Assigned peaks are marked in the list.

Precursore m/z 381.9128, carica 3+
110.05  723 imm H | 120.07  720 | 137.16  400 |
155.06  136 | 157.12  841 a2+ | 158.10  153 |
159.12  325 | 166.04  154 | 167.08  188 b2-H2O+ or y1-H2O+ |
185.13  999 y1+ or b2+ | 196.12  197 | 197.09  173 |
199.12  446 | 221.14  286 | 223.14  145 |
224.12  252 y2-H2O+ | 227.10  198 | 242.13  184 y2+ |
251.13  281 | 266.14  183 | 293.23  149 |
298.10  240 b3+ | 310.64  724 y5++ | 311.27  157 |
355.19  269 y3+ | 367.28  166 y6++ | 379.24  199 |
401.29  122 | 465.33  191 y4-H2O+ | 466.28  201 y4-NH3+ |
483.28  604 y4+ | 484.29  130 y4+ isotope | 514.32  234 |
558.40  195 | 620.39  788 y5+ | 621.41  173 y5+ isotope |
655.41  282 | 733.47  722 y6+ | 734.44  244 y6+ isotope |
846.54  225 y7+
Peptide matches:
#1 LALILHQLGR(+10) 0.99
Mods: a heavy SILAC label on R10
Formula: C46[13C]6H92N12[15N]4O12
Precursor error: +0.2 ppm
Bond coverage: 6 of 9
Observed mass: 1142.717 Da
Order not shown by the fragments: L1-L3, G9-R10

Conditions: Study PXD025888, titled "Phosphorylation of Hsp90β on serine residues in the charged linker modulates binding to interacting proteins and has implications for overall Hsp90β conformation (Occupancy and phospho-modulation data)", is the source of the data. The sample was taken from Homo sapiens. Instrument = Orbitrap Fusion. The fragment scans are low resolution (about ±0.5 m/z).